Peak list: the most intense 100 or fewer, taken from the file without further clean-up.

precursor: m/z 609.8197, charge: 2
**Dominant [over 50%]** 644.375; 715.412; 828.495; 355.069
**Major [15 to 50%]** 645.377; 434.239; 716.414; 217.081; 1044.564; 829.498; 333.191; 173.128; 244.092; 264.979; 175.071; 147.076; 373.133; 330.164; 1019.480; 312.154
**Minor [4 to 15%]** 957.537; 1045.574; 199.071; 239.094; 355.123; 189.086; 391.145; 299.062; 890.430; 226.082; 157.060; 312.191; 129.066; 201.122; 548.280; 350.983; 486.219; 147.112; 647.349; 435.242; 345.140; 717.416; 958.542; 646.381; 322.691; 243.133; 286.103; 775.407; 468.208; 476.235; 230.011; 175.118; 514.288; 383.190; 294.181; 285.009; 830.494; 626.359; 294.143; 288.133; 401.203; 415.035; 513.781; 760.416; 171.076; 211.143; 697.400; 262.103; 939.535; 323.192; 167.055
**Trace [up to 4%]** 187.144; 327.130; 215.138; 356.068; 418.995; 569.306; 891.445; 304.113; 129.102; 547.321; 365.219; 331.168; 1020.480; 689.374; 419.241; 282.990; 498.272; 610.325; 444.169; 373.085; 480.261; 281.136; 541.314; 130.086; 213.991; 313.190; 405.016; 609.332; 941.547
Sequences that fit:
1. SSSELAPITWK [0.99]
Modifications: none; Molecular formula: C55H87N13O18; Protein: Glycine dehydrogenase (decarboxylating), mitochondrial (GLDC, P23378); Position in protein: 564-574; Organism: Homo sapiens; Neutral mass: 1217.625 Da; Order not shown by the fragments: none
Assignments: y1-H2O at 129.102, y1-NH3 at 130.086, a2 at 147.076, y1 at 147.112, b2-H2O at 157.060, b2 at 175.071, int(IT-CO) at 187.144, int(SE-CO) at 189.086, int(SE-H2O) at 199.071, int(PI) at 211.143, int(IT) at 215.138, int(SE) at 217.081, int(EL) at 243.133, b3-H2O at 244.092, b3 at 262.103, int(SSE-H2O) at 286.103, int(TW) at 288.133, int(PIT-H2O) at 294.181, int(SSE) at 304.113, int(SEL-H2O) at 312.154, int(PIT) at 312.191, y5++ at 322.691, y5++ isotope at 323.192, int(SEL) at 330.164, int(SEL) isotope at 331.168, y2 at 333.191, b4-H2O at 373.133, b4 at 391.145, int(SELA) at 401.203, y3 at 434.239, y3 isotope at 435.242, b5-H2O at 486.219, int(PITW) at 498.272, y9-H2O++ at 513.781, y9-H2O++ isotope at 514.288, y4 at 547.321, y5-H2O at 626.359, y5 at 644.375, y5 isotope at 645.377, y5 2nd isotope at 646.381, y6-H2O at 697.400, y6 at 715.412, y6 isotope at 716.414, y6 2nd isotope at 717.416, y7 at 828.495, y7 isotope at 829.498, y7 2nd isotope at 830.494, y8-H2O at 939.535, y8 at 957.537, y8 isotope at 958.542, y9 at 1044.564, y9 isotope at 1045.574

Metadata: Biological source: Homo sapiens. Fragmentation was done with HCD.